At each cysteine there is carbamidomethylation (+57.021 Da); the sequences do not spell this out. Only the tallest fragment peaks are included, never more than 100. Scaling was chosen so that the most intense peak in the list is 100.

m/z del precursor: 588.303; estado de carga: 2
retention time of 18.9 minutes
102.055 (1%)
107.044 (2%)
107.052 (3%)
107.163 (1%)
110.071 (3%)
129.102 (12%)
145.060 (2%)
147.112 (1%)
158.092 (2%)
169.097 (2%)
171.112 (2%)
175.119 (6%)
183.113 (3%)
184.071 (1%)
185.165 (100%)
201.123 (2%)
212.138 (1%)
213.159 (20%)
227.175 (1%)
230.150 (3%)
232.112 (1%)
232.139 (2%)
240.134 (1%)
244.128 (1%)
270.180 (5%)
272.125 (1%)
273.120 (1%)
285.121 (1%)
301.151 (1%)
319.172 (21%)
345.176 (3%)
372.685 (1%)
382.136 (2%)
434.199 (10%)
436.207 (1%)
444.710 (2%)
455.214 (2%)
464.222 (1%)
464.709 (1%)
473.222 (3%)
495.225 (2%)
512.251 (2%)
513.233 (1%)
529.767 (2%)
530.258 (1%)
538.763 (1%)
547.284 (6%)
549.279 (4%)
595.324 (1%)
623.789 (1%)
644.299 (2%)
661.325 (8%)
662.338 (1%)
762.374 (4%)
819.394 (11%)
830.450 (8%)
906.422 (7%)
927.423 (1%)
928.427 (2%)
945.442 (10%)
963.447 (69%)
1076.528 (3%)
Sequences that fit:
1. VIGSGTNLDSGR (99%)
PTMs: none; Elemental formula: C47H82N16O19; Calculated monoisotopic mass: 1174.5942 Da; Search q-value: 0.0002; Neutral mass: 1174.591 Da; Residues the ladder does not order: none
Assigned peaks:
145.060  internal GS
158.092  y(1)-NH3
171.112  internal IG
175.119  y(1)
185.165  a(2)
213.159  b(2)
232.139  y(2)
270.180  b(3)
273.120  internal GTN
319.172  y(3)
372.685  y(7)-H2O++
434.199  y(4)
444.710  y(9)-H2O++
473.222  y(10)-H2O++
529.767  y(11)-H2O++
530.258  y(5)-NH3
538.763  y(11)++
547.284  y(5)
644.299  y(6)-NH3
661.325  y(6)
762.374  y(7)
819.394  y(8)
906.422  y(9)
945.442  y(10)-H2O
963.447  y(10)
1076.528  y(11)

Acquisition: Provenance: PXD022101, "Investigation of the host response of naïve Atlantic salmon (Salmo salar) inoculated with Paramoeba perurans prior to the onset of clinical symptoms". The origin of the sample is Salmo salar. For digestion, trypsin was used. Instrument: Q Exactive (fragmentation by HCD).